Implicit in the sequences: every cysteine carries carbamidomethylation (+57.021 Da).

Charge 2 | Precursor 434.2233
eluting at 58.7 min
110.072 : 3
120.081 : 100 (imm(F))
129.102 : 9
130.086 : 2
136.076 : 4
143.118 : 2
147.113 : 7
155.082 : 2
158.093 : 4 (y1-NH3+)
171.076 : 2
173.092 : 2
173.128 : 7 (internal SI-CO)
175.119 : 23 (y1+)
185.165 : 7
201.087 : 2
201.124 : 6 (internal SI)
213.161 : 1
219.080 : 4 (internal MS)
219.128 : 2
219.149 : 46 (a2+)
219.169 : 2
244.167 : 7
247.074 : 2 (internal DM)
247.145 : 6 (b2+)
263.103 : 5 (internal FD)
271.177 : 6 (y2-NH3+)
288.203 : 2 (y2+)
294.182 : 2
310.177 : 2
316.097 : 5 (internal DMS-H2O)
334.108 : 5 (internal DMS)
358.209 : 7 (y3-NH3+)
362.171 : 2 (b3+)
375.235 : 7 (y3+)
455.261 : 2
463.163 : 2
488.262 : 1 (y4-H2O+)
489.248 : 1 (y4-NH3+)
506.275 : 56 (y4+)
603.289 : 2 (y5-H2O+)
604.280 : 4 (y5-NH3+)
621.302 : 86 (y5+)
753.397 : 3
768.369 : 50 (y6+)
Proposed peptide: VFDMSIR
Conf.: 98%
Modifications: none; Molecular formula: C38H62N10O11S; Monoisotopic mass: 866.4320 Da

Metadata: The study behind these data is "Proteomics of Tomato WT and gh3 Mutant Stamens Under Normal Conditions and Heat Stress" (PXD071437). Source species: Solanum lycopersicum. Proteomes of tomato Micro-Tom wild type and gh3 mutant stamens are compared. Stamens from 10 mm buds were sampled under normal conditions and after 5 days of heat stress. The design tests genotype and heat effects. Conditions of this sample: strain: Micro-Tom; material: stamens from 10 mm floral buds. Cleaved with trypsin. Instrument = Q Exactive.